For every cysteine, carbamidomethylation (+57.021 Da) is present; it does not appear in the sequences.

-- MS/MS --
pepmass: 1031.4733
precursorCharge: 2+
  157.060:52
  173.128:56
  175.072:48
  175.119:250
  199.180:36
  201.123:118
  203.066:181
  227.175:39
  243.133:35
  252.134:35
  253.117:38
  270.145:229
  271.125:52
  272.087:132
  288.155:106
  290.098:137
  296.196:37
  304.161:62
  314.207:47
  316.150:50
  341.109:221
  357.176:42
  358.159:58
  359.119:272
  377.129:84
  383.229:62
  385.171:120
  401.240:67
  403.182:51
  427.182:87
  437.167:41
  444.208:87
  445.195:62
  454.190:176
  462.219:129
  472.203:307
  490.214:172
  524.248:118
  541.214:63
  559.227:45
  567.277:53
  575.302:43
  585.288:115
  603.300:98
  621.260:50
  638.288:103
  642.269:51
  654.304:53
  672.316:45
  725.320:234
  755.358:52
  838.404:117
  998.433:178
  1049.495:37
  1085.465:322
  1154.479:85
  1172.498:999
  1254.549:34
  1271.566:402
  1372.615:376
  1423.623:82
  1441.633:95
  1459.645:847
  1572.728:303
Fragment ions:
- 1172.498: y10
- 1459.645: y13
- 1271.566: y11
- 1372.615: y12
- 1085.465: y9
- 472.203: b5-H2O
- 1572.728: y14
- 359.119: b4-H2O
- 175.119: y1
- 725.320: y6
- 270.145: int(SSL-H2O)
- 203.066: b2
- 998.433: y8
- 490.214: b5
- 290.098: b3
- 272.087: b3-H2O
- 462.219: a5
- 524.248: y4
- 201.123: int(SL)
- 838.404: y7
- 585.288: b6-H2O
- 288.155: int(SSL)
- 638.288: y5
- 603.300: b6
- 1441.633: y13-H2O
- 1154.479: y10-H2O
- 377.129: b4
- 401.240: int(SSLL)
- 304.161: y2
- 173.128: int(SL-CO)
- 403.182: int(DSSL)
- 621.260: y5-NH3
- 175.072: a2
- 314.207: int(SLL)
- 672.316: b7-H2O
- 575.302: a6
- 227.175: int(LL)
- 296.196: int(SLL-H2O)
- 199.180: int(LL-CO)
- 1254.549: y11-NH3
Call: SDSSLLSTVSSCLSNGYER, probability 99%
Modified residues: only the fixed ones
Formula: C83H136N24O35S
Error: -0.0 ppm
Matched intensity: 81%
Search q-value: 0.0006

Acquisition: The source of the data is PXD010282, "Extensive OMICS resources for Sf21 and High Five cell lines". Species in the dataset: Spodoptera frugiperda and Trichoplusia ni. Sample conditions: strain: Sf21; material: cells; extract: tryptic peptides, high pH reversed-phase prefractionated; method: MaxQuant Andromeda peak list, HCD FTMS. The proteins had been digested by trypsin. Processing: isotope clusters collapsed and converted to charge 1; other peaks left as measured.